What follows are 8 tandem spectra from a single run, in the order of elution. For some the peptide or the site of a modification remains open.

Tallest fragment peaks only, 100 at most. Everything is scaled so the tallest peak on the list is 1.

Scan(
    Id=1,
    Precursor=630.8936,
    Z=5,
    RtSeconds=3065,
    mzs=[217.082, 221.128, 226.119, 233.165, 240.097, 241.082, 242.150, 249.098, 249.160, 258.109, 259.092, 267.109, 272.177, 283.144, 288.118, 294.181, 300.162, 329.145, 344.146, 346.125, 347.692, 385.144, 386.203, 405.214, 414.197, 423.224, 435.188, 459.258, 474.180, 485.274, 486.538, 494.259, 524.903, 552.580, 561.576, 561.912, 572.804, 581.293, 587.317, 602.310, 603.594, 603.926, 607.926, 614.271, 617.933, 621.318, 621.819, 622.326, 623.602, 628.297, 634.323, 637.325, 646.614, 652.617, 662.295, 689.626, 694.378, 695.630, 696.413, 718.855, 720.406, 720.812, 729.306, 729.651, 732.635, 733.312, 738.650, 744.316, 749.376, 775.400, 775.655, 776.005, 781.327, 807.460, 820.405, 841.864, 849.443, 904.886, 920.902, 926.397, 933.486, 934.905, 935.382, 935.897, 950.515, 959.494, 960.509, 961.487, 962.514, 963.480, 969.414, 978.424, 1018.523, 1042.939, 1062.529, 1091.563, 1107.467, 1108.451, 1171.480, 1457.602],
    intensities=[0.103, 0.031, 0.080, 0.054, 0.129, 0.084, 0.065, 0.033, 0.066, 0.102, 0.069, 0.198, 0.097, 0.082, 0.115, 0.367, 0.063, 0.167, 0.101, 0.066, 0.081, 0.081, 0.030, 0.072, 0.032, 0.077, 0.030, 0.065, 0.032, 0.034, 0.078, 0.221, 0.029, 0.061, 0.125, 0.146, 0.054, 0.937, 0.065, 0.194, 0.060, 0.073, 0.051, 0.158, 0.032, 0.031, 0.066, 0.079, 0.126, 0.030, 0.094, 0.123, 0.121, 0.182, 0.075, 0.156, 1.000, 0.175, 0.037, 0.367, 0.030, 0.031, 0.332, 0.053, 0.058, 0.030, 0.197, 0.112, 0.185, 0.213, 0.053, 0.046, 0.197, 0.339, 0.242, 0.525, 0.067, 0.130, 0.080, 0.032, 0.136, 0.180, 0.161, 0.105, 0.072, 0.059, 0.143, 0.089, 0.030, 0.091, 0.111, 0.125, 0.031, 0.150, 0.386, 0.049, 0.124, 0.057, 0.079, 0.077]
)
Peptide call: HETFFKDDANHDPQWSEEQIISAEFK with an M+2 precursor (99%)
Bond coverage: 14 of 25
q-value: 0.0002
Source protein: PurE domain-containing protein (PSYICH_LOCUS7516, A0A9P0GA29)
Taxon: Psylliodes chrysocephalus
Precursor neutral mass: 3149.432 Da (M+2 peak)
Peak annotations: 217.082: int. SE, 226.119: int. PQ, 240.097: int. EQ-H2O, 241.082: int. EE-H2O, 242.150: int. QI, 249.098: b2-H2O, 258.109: int. EQ, 259.092: int. EE, 267.109: b2, 288.118: int. SAE, 294.181: y2, 346.125: int. SEE, 347.692: y6^2, 405.214: y3-H2O, 423.224: y3, 435.188: int. SAEF, 459.258: y8-H2O^2, 474.180: int. SEEQ, 486.538: b12^3, 494.259: y4, 561.576: b14^3, 561.912: b14^3+i, 581.293: y5, 623.602: b15^3, 652.617: b16^3, 662.295: b5, 694.378: y6, 695.630: b17^3, 729.306: b12^2, 738.650: b18^3, 781.327: b19^3, 807.460: y7, 841.864: b14^2, 926.397: b15-NH3^2, 934.905: b15^2, 969.414: b16-H2O^2, 978.424: b16^2, 1042.939: b17^2, 1107.467: b18^2, 1171.480: b19^2, 1457.602: b12

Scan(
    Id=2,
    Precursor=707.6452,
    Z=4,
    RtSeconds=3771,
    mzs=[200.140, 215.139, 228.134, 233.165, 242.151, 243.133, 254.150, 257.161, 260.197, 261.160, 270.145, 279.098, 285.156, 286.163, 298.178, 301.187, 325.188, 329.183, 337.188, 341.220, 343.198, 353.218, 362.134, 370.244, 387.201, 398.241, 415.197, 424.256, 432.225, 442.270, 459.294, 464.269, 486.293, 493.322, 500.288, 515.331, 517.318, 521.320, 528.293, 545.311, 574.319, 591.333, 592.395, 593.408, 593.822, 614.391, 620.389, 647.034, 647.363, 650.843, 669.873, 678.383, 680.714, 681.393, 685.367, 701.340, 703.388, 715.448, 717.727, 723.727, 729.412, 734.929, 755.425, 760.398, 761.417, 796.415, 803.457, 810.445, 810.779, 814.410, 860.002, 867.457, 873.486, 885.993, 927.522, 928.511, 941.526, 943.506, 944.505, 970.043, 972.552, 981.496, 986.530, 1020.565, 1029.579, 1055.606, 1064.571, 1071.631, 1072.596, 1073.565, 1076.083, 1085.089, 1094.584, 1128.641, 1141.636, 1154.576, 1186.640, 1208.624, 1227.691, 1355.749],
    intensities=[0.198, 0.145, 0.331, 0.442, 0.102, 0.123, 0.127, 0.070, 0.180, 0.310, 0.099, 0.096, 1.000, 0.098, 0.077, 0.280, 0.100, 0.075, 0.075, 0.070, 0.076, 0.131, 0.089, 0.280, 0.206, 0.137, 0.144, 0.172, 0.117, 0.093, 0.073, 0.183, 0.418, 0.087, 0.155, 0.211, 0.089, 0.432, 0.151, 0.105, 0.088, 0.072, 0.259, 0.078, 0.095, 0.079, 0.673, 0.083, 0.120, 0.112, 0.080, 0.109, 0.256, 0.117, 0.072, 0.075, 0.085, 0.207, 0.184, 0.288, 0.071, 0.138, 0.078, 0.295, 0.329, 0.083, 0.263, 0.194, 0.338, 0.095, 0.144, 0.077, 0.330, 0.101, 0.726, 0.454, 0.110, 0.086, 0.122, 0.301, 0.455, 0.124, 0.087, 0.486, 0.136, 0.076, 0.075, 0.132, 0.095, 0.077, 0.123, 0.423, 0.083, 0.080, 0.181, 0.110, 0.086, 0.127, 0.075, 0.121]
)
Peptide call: IGNLFLETGYLHIQATKPDTVGVALR with an M+1 precursor (99%)
Bond coverage: 16 of 25
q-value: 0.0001
Source protein: Epoxide hydrolase (PSYICH_LOCUS5560, A0A9P0GB51)
Taxon: Psylliodes chrysocephalus
Precursor neutral mass: 2826.552 Da (M+1 peak)
Peak annotations: 228.134: int. GVA, 257.161: a3, 285.156: b3, 301.187: int. ATK, 341.220: int. GVAL, 370.244: a4, 398.241: b4, 432.225: int. GNLF, 464.269: y9^2, 515.331: y5, 517.318: a5, 545.311: b5, 614.391: y6, 647.034: y18^3, 647.363: y18^3+i, 669.873: y13-NH3^2, 678.383: y13^2, 680.714: y19^3, 715.448: y7, 723.727: y20^3, 734.929: y14^2, 761.417: y21^3, 803.457: y15^2, 810.445: y22^3, 810.779: y22^3+i, 860.002: y16^2, 927.522: y9, 941.526: y17^2, 970.043: y18^2, 1020.565: y19^2, 1076.083: y20-H2O^2, 1085.089: y20^2, 1141.636: y21^2, 1227.691: y12, 1355.749: y13

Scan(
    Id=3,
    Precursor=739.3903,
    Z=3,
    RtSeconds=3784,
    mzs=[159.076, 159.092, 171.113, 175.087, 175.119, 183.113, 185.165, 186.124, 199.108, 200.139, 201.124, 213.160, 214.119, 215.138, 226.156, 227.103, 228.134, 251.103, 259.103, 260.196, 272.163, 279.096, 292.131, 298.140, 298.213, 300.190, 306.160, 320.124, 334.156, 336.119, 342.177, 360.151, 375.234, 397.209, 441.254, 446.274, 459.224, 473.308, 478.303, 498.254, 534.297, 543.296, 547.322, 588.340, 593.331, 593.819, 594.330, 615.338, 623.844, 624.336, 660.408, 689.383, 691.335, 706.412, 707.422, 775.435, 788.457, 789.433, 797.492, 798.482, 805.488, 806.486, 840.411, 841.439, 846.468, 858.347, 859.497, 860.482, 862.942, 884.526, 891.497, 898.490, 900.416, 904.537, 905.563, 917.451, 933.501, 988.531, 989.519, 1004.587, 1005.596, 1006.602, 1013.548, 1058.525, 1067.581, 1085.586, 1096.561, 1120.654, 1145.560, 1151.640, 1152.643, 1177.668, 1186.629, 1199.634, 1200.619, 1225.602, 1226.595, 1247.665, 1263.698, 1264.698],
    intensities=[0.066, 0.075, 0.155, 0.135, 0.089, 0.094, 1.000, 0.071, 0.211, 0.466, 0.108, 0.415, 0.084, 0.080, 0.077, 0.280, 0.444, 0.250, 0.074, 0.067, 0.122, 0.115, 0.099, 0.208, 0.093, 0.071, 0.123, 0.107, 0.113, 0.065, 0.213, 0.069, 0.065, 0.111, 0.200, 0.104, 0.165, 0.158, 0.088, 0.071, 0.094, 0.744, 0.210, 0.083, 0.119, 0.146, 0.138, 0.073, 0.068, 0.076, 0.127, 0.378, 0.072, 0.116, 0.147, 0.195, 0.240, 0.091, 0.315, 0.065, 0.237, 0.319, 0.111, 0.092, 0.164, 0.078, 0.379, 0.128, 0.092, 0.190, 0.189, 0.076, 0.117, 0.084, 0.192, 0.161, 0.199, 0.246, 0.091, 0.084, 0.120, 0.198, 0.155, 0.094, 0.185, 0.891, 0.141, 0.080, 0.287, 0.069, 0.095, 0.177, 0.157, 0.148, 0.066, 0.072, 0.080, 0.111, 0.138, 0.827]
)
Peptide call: no peptide assigned
Precursor neutral mass: 2215.149 Da

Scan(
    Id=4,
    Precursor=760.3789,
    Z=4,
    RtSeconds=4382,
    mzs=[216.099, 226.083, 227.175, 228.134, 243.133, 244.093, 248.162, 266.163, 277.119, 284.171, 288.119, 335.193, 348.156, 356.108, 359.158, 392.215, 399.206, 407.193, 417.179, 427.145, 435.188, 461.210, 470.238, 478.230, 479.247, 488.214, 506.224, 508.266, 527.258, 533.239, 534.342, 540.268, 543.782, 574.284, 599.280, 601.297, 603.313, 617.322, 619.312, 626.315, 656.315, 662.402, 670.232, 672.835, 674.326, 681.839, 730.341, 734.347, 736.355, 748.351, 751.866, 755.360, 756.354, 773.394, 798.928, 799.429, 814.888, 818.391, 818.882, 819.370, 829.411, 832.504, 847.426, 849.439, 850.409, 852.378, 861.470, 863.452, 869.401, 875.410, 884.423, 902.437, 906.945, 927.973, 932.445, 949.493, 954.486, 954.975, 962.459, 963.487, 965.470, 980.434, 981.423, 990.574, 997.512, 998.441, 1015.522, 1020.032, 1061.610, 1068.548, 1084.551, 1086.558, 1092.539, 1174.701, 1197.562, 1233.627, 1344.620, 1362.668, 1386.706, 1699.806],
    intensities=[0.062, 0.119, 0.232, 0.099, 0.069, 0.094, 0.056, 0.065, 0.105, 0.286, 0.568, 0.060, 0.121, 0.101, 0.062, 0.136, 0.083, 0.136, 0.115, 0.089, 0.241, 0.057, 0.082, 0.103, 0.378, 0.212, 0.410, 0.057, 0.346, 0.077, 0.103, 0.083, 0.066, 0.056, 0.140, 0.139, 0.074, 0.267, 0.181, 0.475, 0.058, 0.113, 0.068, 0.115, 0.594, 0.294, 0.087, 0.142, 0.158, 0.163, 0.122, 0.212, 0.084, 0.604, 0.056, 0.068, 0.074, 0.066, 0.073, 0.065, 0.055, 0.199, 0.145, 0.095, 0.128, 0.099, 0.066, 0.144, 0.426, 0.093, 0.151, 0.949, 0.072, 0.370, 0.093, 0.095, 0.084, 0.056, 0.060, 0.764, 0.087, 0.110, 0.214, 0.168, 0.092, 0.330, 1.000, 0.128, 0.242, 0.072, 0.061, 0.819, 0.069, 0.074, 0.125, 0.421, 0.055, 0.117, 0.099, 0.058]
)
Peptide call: LIIDKYDSMIGHPIEEAIENEFSGSTK with an M+2 precursor (99%)
Bond coverage: 15 of 26
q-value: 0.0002
Source protein: Annexin (PSYICH_LOCUS1596, A0A9P0CGE6)
Taxon: Psylliodes chrysocephalus
Precursor neutral mass: 3037.486 Da (M+2 peak)
Peak annotations: 227.175: b2, 248.162: y2, 335.193: y3, 392.215: y4, 407.193: int. DKY, 479.247: y5, 540.268: int. PIEEA, 626.315: y6, 656.315: y12^2, 755.360: y7, 798.928: b14^2, 799.429: b14^2+i, 852.378: y8-NH3, 861.470: b7, 863.452: b15^2, 869.401: y8, 927.973: b16^2, 954.486: b17-H2O^2, 954.975: b17-NH3^2, 963.487: b17^2, 980.434: y9-H2O, 981.423: y9-NH3, 998.441: y9, 1020.032: b18^2, 1084.551: b19^2, 1386.706: b12

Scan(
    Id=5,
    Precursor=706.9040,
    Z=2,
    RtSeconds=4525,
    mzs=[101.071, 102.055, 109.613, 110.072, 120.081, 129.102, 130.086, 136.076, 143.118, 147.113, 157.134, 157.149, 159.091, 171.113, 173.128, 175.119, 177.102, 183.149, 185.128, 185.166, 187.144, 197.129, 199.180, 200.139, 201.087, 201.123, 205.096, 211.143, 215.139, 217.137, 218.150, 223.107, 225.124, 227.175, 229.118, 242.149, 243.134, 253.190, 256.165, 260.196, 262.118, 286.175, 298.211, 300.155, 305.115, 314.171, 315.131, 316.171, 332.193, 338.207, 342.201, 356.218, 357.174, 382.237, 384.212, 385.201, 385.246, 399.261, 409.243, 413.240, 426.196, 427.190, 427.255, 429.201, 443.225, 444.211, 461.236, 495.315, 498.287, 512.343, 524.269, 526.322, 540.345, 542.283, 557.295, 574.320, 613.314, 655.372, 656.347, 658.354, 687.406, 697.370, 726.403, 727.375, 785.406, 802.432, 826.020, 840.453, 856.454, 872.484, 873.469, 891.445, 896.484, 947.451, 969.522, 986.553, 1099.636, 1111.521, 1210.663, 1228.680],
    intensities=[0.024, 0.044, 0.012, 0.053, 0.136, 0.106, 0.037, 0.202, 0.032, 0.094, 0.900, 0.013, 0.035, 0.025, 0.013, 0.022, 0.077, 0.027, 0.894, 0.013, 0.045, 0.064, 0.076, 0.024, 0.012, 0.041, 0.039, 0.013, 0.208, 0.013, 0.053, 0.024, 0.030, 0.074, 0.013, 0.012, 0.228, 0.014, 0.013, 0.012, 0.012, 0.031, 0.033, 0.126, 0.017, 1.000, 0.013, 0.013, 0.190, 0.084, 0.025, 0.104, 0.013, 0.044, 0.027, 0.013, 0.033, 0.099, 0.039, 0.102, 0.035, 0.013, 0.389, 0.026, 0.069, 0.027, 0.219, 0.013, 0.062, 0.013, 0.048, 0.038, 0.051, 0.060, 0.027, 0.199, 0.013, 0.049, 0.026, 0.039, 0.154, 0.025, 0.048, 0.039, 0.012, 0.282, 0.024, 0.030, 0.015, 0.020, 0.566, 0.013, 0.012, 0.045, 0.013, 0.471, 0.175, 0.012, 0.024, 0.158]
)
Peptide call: AIEILADIIQ(+0.98)NAK (95%)
Precursor mass error: +0.8 ppm
Bond coverage: 11 of 12
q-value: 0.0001
Source protein: Mitochondrial-processing peptidase subunit beta (PSYICH_LOCUS8300, A0A9P0CSJ0)
Taxon: Psylliodes chrysocephalus
Precursor neutral mass: 1411.793 Da
Peak annotations: 102.055: E immonium, 129.102: y1-H2O, 130.086: y1-NH3, 147.113: y1, 157.134: a2, 185.128: b2, 199.180: int. IL-CO, 200.139: y2-H2O, 201.123: y2-NH3, 215.139: int. IE-CO, 218.150: y2, 225.124: int. IE-H2O, 227.175: int. IL, 229.118: int. DI, 243.134: int. IE, 286.175: a3, 298.211: int. ILA, 300.155: int. LAD, 314.171: b3, 315.131: int. Q(+0.98)NA, 332.193: y3, 338.207: int. IEI-H2O, 342.201: int. DII, 356.218: int. IEI, 399.261: a4, 409.243: b4-H2O, 413.240: int. ILAD, 427.255: b4, 443.225: y4-H2O, 444.211: y4-NH3, 461.236: y4, 512.343: a5, 540.345: b5, 557.295: y5-NH3, 574.320: y5, 687.406: y6, 726.403: b7, 785.406: y7-NH3, 802.432: y7, 873.469: y8, 969.522: y9-NH3, 986.553: y9, 1099.636: y10, 1210.663: y11-H2O, 1228.680: y11

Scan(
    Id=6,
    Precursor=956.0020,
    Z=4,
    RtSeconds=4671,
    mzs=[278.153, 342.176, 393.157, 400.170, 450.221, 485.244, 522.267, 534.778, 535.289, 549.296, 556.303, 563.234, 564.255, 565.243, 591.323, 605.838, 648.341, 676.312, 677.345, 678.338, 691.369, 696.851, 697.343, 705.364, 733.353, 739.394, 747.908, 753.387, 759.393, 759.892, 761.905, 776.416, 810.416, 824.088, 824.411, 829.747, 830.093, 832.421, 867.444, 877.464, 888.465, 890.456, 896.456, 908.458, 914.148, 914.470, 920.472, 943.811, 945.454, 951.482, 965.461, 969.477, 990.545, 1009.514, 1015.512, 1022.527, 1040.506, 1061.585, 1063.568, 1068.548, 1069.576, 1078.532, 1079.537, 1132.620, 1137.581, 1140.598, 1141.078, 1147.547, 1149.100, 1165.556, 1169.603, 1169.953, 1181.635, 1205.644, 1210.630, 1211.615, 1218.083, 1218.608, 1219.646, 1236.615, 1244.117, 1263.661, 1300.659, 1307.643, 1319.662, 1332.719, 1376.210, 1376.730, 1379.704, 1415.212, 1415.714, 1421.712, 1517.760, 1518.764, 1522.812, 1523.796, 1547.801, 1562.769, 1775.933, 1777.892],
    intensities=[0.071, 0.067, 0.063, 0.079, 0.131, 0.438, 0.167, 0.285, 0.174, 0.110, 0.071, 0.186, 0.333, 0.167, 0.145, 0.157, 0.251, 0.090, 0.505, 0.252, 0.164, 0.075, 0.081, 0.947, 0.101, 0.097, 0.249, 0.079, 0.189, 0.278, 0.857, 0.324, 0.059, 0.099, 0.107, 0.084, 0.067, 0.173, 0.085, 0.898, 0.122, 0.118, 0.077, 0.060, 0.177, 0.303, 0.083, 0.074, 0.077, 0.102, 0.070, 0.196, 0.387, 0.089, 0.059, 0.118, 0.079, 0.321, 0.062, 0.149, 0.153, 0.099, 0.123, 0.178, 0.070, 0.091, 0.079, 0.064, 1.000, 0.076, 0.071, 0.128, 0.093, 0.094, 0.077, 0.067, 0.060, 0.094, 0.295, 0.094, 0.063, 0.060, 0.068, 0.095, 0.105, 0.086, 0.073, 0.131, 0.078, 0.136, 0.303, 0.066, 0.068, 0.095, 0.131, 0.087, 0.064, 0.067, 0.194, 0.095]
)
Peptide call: AELPSHVVHVLNN(+0.98)LPTSVHPMSQLSAAITVLNSESK (40%); alternatively AELPSHVVHVLN(+0.98)NLPTSVHPMSQLSAAITVLNSESK (40%); alternatively AELPSHVVHVLNNLPTSVHPMSQLSAAITVLNSESK with an M+1 precursor (10%)
Source protein: Citrate synthase (PSYICH_LOCUS8557, A0A9P0CYN4)
Taxon: Psylliodes chrysocephalus
Precursor neutral mass: 3819.979 Da
Peak annotations, assuming the first: 450.221: y4, 522.267: int. PTSVH, 535.289: b10^2, 564.255: y5, 677.345: y6, 759.393: y7-NH3, 776.416: y7, 877.464: y8, 888.465: y17^2, 896.456: b17-H2O^2, 951.482: p-H2O^4, 990.545: y9, 1061.585: y10, 1063.568: b20-NH3^2, 1069.576: b10, 1132.620: y11, 1137.581: b21^2, 1140.598: y22-NH3^2, 1149.100: y22^2, 1169.953: y33^3, 1205.644: y23^2, 1219.646: y12, 1236.615: b23-NH3^2, 1332.719: y13, 1376.730: y26^2, 1547.801: y15, 1775.933: y17

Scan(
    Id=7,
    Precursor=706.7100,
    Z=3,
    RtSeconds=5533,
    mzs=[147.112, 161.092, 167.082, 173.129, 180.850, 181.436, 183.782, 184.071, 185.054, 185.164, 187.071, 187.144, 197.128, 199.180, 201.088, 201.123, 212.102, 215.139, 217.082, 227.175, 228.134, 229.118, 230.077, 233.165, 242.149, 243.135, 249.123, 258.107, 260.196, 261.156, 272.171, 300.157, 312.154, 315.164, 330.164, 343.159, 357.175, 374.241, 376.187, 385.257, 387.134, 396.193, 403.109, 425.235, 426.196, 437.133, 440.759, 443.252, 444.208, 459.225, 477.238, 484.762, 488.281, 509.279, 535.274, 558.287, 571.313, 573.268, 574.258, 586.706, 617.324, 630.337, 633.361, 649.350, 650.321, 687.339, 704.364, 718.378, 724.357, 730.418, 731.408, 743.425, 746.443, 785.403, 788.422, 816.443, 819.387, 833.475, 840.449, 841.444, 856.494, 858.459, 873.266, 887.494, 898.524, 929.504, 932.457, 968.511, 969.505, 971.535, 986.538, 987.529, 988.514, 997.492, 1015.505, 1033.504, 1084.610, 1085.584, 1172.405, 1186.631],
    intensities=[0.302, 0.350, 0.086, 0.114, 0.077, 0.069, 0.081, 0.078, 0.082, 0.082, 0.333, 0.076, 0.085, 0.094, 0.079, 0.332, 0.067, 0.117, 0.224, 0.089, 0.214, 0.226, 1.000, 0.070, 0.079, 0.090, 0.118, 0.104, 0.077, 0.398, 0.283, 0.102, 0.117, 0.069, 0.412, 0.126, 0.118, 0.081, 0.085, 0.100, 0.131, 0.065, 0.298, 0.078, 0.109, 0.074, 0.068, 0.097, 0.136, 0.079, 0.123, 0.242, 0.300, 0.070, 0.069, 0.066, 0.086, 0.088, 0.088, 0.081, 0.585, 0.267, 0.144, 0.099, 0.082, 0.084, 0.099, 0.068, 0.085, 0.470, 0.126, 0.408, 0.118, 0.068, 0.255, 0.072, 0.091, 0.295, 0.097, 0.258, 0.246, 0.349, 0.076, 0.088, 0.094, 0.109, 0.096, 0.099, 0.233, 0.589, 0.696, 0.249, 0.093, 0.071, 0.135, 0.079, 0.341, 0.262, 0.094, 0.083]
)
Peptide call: NN(+0.98)LTFLDLTVQQIENLNK (65%); alternatively N(+0.98)NLTFLDLTVQQIENLNK (35%)
Too few site-determining ions to place the modification firmly.
Source protein: UTP--glucose-1-phosphate uridylyltransferase (PSYICH_LOCUS2641, A0A9P0CL36)
Taxon: Psylliodes chrysocephalus
Precursor neutral mass: 2117.108 Da
Peak annotations, assuming the first: 147.112: y1, 173.129: int. TV-CO, 187.144: int. LT-CO, 197.128: int. LT-H2O, 201.123: int. TV, 215.139: int. LT, 228.134: int. VQ, 229.118: int. N(+0.98)L, 230.077: b2, 242.149: int. QI, 243.135: int. IE, 249.123: int. TF, 261.156: y2, 300.157: y5-H2O^2, 312.154: int. N(+0.98)LT-H2O, 315.164: a3, 330.164: int. N(+0.98)LT, 343.159: b3, 357.175: int. IEN, 374.241: y3, 376.187: int. FLD, 426.196: b4-H2O, 443.252: int. LDLT, 444.208: b4, 484.762: y8-H2O^2, 488.281: y4, 573.268: b5-H2O, 574.258: b5-NH3, 617.324: y5, 687.339: b6-NH3, 704.364: b6, 730.418: y6, 819.387: b7, 840.449: y7-H2O, 841.444: y7-NH3, 858.459: y7, 932.457: b8, 968.511: y8-H2O, 969.505: y8-NH3, 986.538: y8, 1015.505: b9-H2O, 1033.504: b9, 1085.584: y9, 1186.631: y10

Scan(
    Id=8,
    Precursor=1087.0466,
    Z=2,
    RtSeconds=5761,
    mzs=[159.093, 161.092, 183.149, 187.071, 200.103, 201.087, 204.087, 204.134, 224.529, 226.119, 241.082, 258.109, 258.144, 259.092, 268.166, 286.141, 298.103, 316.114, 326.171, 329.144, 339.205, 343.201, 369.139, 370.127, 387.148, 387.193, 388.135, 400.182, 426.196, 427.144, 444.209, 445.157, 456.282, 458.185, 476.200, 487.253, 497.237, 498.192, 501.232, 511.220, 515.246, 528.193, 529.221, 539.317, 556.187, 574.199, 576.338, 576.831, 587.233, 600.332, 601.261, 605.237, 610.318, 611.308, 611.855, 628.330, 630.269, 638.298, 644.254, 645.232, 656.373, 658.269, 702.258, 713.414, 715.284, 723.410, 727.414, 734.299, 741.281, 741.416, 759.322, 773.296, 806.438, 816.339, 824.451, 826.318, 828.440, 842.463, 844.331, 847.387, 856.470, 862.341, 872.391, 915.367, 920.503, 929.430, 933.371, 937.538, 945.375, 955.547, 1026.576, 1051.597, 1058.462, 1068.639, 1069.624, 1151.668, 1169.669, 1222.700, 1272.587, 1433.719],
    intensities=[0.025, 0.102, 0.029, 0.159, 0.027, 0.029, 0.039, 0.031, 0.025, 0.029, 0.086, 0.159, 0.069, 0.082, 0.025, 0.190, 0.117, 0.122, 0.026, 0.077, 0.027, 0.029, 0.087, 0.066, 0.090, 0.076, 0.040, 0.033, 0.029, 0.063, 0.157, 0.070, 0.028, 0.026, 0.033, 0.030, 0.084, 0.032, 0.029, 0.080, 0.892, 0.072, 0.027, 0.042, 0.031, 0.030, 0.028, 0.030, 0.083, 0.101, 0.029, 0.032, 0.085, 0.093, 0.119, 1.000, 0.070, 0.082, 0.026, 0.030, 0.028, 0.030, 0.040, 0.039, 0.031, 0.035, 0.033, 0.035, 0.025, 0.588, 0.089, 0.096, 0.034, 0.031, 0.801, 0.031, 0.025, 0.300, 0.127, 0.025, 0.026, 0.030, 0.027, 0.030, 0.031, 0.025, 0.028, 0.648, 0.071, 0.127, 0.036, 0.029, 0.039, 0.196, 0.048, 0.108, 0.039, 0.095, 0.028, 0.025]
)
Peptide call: (+57.02)-IDTGALITLLTAAQEEEGEAA (75%)
Precursor neutral mass: 2172.079 Da
Peak annotations: 161.092: y2, 187.071: int. EG, 200.103: int. AQ, 201.087: int. EA, 241.082: int. EE-H2O, 258.109: int. QE, 258.144: a2, 259.092: int. EE, 286.141: b2, 298.103: int. EEG-H2O, 316.114: int. EEG, 329.144: y4-H2O, 343.201: int. TGAL, 370.127: int. EEE-H2O, 387.193: b3, 388.135: int. EEE, 400.182: int. AAQE, 426.196: b4-H2O, 444.209: b4, 445.157: int. EEEG, 458.185: y5-H2O, 476.200: y5, 487.253: a5, 497.237: b5-H2O, 515.246: b5, 587.233: y6-H2O, 600.332: a6, 605.237: y6, 610.318: b6-H2O, 628.330: b6, 723.410: b7-H2O, 741.416: b7, 824.451: b8-H2O, 842.463: b8, 844.331: y8-H2O, 862.341: y8, 915.367: y9-H2O, 933.371: y9, 937.538: b9-H2O, 955.547: b9, 1068.639: b10, 1151.668: b11-H2O, 1169.669: b11, 1222.700: b12-H2O

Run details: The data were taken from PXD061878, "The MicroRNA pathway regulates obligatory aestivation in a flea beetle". Derived from Psylliodes chrysocephalus. Sample details: material: whole body, adult females (pool of 4). The protease here was trypsin. Fragmentation by HCD; spectra measured on Q Exactive.